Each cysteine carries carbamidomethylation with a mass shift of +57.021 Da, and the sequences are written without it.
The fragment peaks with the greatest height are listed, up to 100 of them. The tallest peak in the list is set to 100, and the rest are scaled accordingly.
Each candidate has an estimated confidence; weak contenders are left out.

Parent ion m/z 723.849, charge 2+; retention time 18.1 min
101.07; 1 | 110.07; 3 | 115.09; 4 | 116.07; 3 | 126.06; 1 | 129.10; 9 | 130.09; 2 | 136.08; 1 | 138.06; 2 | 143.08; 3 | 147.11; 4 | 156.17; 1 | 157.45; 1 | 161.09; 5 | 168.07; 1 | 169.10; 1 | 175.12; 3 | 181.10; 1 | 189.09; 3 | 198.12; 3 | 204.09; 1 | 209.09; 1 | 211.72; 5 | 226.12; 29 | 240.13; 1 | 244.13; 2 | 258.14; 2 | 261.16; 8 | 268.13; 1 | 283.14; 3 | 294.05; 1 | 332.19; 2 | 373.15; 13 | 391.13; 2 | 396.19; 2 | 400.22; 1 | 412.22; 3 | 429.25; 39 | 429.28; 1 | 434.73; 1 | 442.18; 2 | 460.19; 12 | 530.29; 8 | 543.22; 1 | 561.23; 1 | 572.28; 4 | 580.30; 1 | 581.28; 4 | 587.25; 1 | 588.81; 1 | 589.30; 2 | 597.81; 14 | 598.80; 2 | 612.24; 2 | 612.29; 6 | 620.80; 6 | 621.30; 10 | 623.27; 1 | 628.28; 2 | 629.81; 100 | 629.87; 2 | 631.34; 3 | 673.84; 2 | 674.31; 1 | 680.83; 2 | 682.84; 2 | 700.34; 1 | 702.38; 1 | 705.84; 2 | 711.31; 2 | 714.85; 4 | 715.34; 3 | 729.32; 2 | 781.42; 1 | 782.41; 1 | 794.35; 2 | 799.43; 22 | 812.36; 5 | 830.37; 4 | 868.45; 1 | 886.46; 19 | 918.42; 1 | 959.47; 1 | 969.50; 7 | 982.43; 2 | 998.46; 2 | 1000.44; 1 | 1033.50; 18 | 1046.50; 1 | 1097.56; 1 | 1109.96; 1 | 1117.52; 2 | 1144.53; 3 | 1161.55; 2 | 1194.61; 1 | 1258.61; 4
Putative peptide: STPQM[Oxidation]SPATTPANK, near certain, 99%
Intensity explained: 82% | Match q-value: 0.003 | From protein: GTPase-activating protein and VPS9 domain-containing protein 1 (Gapvd1, Q6PAR5) | Cleavage: one end was not made by the enzyme
Interpreted peaks: 147.11 (y1 +K) | 261.16 (y2 +N) | 332.19 (y3 +A) | 429.25 (y4 +P) | 530.29 (y5 +T) | 631.34 (y6 +T) | 702.38 (y7 +A) | 799.43 (y8 +P) | 400.22 (y8²⁺) | 886.46 (y9 +S) | 1033.50 (y10 +M[Oxidation]) | 1161.55 (y11 +Q) | 581.28 (y11²⁺) | 1258.61 (y12 +P) | 629.81 (y12²⁺) | 189.09 (b2 +ST) | 561.23 (b5 +PQM[Oxidation]) | 129.10 (y1-H2O) | 130.09 (y1-NH3) | 244.13 (y2-NH3) | 412.22 (y4-NH3) | 781.42 (y8-H2O) | 782.41 (y8-NH3) | 868.45 (y9-H2O) | 434.73 (y9-H2O²⁺) | 969.50 (y10-CH4SO) | 1097.56 (y11-CH4SO) | 1144.53 (y11-NH3) | 572.28 (y11-H2O²⁺) | 1194.61 (y12-CH4SO) | 597.81 (y12-CH4SO²⁺) | 620.80 (y12-H2O²⁺) | 621.30 (y12-NH3²⁺) | 268.13 (b3-H2O) | 396.19 (b4-H2O) | 543.22 (b5-H2O) | 1000.44 (b10-H2O) | 161.09 (a2) | 258.14 (a3) | 714.85 (prec-H2O²⁺) | 715.34 (prec-NH3²⁺) | 169.10 (internal PA) | 198.12 (internal PQ-CO) | 226.12 (internal PQ) | 283.14 (internal PAN) | 373.15 (internal PQM[Oxidation]) | 460.19 (internal PQM[Oxidation]S) | 628.28 (internal PQM[Oxidation]SPA) | 101.07 (Imm-Q)

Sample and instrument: Origin (species): Mus musculus. Sample conditions: strain: T. gondii ME49 expressing GFP and luciferase; material: bone marrow-derived dendritic cells; treatment: Toxoplasma gondii infection; time: 2 h post-infection. Enzyme used for proteolysis: trypsin. Tandem mass spectra were obtained on Q Exactive HF by means of HCD fragmentation.